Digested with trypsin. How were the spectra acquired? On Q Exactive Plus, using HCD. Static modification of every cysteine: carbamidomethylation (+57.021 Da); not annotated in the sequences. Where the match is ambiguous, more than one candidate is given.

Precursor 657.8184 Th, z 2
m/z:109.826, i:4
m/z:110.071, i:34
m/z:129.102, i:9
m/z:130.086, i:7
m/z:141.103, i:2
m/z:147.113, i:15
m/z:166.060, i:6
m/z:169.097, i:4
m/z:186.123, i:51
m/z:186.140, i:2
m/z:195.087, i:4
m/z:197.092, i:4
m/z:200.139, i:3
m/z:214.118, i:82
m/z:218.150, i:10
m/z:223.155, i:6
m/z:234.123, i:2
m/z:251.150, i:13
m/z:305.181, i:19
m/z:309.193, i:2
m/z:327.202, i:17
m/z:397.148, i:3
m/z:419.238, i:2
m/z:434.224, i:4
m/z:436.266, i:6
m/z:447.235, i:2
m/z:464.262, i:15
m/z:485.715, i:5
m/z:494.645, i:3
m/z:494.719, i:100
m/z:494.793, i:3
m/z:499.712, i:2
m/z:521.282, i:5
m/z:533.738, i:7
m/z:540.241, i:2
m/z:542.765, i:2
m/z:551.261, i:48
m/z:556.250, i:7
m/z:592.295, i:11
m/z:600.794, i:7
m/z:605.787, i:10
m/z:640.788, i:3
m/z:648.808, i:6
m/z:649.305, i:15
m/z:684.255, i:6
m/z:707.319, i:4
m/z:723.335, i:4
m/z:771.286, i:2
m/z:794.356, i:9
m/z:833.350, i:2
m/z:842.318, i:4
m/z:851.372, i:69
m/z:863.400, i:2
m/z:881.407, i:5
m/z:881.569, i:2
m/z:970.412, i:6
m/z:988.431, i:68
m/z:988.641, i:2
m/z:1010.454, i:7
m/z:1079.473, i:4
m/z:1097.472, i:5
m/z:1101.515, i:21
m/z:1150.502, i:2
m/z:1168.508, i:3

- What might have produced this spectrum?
  NVIHGSDSAESAK (0.99)

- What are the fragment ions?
  110.071 immonium H | 129.102 y1-H2O | 130.086 y1-NH3 | 147.113 y1 | 186.123 a2 | 195.087 internal HG | 197.092 b2-NH3 | 200.139 y2-H2O | 214.118 b2 | 218.150 y2 | 223.155 internal IH-CO | 251.150 internal IH | 305.181 y3 | 309.193 b3-H2O | 327.202 b3 | 397.148 internal HGSD | 434.224 y4 | 436.266 a4 | 447.235 b4-NH3 | 464.262 b4 | 485.715 y10-H2O^2+ | 494.719 y10^2+ | 521.282 b5 | 540.241 b11-H2O^2+ | 551.261 y11^2+ | 592.295 y6 | 600.794 y12^2+ | 648.808 p-H2O^2+ | 649.305 p-NH3^2+ | 707.319 y7 | 723.335 b7 | 794.356 y8 | 851.372 y9 | 863.400 b9-H2O | 881.407 b9 | 970.412 y10-H2O | 988.431 y10 | 1010.454 b10 | 1079.473 b11-H2O | 1101.515 y11 | 1150.502 b12-H2O